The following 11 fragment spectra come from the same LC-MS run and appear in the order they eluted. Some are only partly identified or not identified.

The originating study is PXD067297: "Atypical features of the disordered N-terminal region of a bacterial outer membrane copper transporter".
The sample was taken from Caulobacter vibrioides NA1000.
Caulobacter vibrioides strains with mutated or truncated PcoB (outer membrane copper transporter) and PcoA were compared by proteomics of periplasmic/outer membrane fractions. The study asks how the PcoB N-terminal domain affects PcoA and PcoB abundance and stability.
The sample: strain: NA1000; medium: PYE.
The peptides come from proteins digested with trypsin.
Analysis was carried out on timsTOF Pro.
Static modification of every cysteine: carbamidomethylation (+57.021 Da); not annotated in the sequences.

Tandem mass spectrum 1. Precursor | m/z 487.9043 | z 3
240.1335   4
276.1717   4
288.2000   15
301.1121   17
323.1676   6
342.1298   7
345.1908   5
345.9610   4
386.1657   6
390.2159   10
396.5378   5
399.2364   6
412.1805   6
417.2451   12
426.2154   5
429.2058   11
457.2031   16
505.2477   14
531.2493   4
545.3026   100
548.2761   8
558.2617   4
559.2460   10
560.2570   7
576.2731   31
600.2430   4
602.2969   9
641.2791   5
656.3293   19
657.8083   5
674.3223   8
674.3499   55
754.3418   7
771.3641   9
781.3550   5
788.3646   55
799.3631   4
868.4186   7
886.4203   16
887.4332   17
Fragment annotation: 288.2000 [y2+ +LR]; 417.2451 [y3+ +E]; 545.3026 [y5+ +GA]; 674.3499 [y6+ +E]; 886.4203 [y8+ +PD]; 657.8083 [y12++]; 276.1717 [b2+ +FK]; 390.2159 [b3+ +N]; 505.2477 [b4+ +D]; 576.2731 [b5+ +A]; 788.3646 [b7+ +PD]; 399.2364 [y3-H2O+]; 656.3293 [y6-H2O+]; 771.3641 [y7-H2O+]; 868.4186 [y8-H2O+]; 558.2617 [b5-H2O+]; 559.2460 [b5-NH3+]; 386.1657 [b7-NH3++]; 301.1121 [int(NDA)]; 342.1298 [int(PDE)]; 429.2058 [int(KNDA)]
Call: FKNDAPDEGAELR
Conf.: very high, 99%

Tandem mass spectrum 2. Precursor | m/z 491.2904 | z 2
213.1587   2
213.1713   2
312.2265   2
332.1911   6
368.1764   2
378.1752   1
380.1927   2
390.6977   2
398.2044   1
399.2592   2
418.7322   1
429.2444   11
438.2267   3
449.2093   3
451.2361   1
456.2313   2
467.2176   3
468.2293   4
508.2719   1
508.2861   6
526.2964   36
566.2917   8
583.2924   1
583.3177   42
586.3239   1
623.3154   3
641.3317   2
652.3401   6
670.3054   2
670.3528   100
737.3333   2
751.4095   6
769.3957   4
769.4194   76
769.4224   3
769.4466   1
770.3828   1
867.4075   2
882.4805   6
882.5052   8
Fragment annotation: 332.1911 [y4+]; 429.2444 [y5+ +P]; 526.2964 [y6+ +P]; 583.3177 [y7+ +G]; 670.3528 [y8+ +S]; 769.4194 [y9+ +V]; 882.5052 [y10+ +L]; 213.1587 [b2+ +VL]; 312.2265 [b3+ +V]; 399.2592 [b4+ +S]; 566.2917 [y7-NH3+]; 652.3401 [y8-H2O+]; 751.4095 [y9-H2O+]; 380.1927 [int(PPGAG)]
Call: VLVSGPPGAGK
Conf.: very high, 99%

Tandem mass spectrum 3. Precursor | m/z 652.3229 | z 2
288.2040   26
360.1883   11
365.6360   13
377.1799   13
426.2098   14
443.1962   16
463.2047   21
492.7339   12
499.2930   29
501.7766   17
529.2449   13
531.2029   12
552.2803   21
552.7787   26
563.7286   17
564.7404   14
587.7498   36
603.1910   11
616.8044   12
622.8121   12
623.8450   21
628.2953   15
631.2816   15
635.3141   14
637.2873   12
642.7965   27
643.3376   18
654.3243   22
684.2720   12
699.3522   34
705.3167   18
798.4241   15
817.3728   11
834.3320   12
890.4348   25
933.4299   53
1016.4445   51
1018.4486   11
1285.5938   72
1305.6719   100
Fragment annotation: 288.2040 [y2+ +LR]; 890.4348 [y8+]; 552.2803 [y10++ +GR]; 616.8044 [y11++ +E]; 1016.4445 [b10+]; 552.7787 [y10++ 13C]
Call: AEGRPDFAGDLR
Conf.: high, 90%

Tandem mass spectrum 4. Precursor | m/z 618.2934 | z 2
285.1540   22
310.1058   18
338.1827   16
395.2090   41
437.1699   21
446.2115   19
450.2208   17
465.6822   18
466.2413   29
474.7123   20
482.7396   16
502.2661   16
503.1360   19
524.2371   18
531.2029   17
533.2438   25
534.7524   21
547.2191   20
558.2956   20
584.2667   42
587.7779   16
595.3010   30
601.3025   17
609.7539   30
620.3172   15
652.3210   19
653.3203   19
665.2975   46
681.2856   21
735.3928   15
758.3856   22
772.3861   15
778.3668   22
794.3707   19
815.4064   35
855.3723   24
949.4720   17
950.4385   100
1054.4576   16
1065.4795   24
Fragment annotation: 338.1827 [y2+ +YR]; 395.2090 [y3+ +G]; 466.2413 [y4+ +A]; 652.3210 [y5+ +W]; 1065.4795 [y9+]; 533.2438 [y9++]; 285.1540 [b3+ +AVN]; 584.2667 [b6+ +PDS]; 524.2371 [y9-H2O++]
Call: AVNPDSWAGYR
Conf.: very high, 99%

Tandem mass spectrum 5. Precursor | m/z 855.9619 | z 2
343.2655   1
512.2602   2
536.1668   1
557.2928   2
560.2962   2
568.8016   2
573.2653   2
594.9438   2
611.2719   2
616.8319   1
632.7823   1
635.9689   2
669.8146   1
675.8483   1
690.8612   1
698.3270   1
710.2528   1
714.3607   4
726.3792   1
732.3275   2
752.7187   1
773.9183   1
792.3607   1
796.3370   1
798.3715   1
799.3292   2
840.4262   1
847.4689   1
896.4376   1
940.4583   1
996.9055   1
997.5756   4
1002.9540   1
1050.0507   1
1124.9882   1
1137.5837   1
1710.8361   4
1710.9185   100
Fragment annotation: 997.5756 [y9+]; 714.3607 [b6+]; 512.2602 [b9++ +HAT]; 568.8016 [b10++ +I]; 616.8319 [b11-NH3++]; 773.9183 [b14-H2O++]; 1710.9185 [parent+]
Call: TIRPMDHATILESVK
Conf.: low, 60%

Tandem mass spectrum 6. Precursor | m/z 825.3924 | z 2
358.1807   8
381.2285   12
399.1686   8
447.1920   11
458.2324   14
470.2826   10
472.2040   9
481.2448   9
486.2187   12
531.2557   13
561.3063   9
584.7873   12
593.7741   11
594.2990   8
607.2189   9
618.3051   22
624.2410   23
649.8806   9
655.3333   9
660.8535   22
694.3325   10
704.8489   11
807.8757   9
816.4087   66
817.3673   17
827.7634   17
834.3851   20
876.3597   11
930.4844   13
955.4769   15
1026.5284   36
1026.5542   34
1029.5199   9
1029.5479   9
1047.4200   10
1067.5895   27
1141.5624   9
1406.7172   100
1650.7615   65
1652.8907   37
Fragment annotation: 618.3051 [y6+]; 816.4087 [y8+ +PT]; 1026.5284 [y10+ +PL]; 694.3325 [y13++ +SNC]; 624.2410 [b5+]; 834.3851 [b7+ +PL]; 584.7873 [y11-H2O++]; 447.1920 [b4-NH3+]; 607.2189 [b5-NH3+]; 817.3673 [b7-NH3+]
Call: YVSNCPLPTPSGAMR
Conf.: high, 90%

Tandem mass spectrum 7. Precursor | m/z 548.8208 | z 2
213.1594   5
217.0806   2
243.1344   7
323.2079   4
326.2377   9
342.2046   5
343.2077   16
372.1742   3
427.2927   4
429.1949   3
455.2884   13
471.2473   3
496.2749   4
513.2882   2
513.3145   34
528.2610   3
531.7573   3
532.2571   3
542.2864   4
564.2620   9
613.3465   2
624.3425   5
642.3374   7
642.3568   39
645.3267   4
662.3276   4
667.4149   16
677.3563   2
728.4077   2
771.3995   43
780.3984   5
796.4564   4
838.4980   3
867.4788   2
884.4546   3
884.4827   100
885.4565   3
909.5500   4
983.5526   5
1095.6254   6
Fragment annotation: 343.2077 [y3+ +PAR]; 513.3145 [y5+ +GL]; 642.3568 [y6+ +E]; 771.3995 [y7+ +E]; 884.4827 [y8+ +L]; 983.5526 [y9+ +V]; 213.1594 [b2+ +LV]; 455.2884 [b4+ +LE]; 624.3425 [y6-H2O+]; 427.2927 [a4+]; 243.1344 [int(LE)]; 342.2046 [int(VLE)]; 372.1742 [int(LEE)]; 429.1949 [int(LEEG)]; 471.2473 [int(VLEE)]
Call: LVLEEGLPAR
Conf.: very high, 99%

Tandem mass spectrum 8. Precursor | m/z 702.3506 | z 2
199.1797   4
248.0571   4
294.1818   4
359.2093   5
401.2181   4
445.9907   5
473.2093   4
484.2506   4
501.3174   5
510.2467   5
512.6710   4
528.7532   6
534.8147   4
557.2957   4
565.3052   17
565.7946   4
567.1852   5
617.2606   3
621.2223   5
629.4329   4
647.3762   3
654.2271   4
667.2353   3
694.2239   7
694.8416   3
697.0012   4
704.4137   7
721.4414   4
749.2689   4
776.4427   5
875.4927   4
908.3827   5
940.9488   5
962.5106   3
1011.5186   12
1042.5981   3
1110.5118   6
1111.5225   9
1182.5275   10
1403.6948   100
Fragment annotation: 294.1818 [y2+ +FK]; 565.3052 [y10++]; 1110.5118 [b10+]; 1403.6948 [parent+]
Call: (-17.03)-QYPAGEIRPDFK
Conf.: low, 60%

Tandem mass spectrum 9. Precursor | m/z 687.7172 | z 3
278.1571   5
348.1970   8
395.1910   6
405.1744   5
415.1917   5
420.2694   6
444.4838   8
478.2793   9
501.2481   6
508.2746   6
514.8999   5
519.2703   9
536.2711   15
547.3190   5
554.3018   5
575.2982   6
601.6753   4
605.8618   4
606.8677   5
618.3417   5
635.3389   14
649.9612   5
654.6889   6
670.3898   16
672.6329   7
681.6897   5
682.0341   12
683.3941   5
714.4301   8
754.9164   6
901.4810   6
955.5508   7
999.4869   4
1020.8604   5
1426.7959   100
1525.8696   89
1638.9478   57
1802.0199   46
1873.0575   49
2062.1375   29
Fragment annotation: 955.5508 [y9+]; 478.2793 [y9++]; 605.8618 [y11++ +VR]; 670.3898 [y12++ +E]; 1426.7959 [y13+ +S]; 1525.8696 [y14+ +V]; 1638.9478 [y15+ +L]; 1802.0199 [y16+ +Y]; 1873.0575 [y17+ +A]; 536.2711 [b5+]; 635.3389 [b6+ +V]; 547.3190 [y10-H2O++]; 754.9164 [y14-NH3++]; 405.1744 [b4-H2O+]; 508.2746 [a5+]; 682.0341 [parent-NH3+++]
Call: TSAYLVSEVRPQVSGVIQK
Conf.: high, 90%

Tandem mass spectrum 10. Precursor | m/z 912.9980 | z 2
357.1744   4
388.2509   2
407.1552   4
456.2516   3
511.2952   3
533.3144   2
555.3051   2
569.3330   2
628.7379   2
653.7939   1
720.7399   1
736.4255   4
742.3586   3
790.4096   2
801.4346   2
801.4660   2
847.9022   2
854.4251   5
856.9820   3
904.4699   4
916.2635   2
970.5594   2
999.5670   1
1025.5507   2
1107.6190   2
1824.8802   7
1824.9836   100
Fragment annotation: 388.2509 [y4+]; 970.5594 [y10+]; 1107.6190 [y11+ +H]; 357.1744 [b4+]; 456.2516 [b5+ +V]; 555.3051 [b6+ +V]; 1025.5507 [b10+]; 790.4096 [b16++]; 904.4699 [parent-NH3++]; 1824.9836 [parent+]
Call: DAGIVVYHAVPTVDAAVK
Conf.: high, 90%

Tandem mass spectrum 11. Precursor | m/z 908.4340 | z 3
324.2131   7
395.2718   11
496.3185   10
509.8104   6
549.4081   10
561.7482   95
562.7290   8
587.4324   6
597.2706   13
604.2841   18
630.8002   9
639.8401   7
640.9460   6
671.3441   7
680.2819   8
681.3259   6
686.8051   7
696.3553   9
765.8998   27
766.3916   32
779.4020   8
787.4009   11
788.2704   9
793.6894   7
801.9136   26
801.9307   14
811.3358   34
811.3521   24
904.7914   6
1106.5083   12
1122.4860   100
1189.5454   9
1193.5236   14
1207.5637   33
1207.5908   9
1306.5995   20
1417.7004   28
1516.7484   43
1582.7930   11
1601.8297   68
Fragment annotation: 811.3358 [y6+]; 1122.4860 [y9+ +PDV]; 561.7482 [y9++]; 1193.5236 [y10+ +A]; 597.2706 [y10++]; 1306.5995 [y11+ +L]; 1516.7484 [y13+ +PL]; 1106.5083 [b10+]; 1207.5637 [b11+ +T]; 604.2841 [b11++]; 1417.7004 [b13+ +PL]; 765.8998 [b14++ +L]; 1601.8297 [b15+ +A]; 1189.5454 [b11-H2O+]
Call: AYAEGDRETLTPLLAPDVMDNFER
Conf.: high, 90%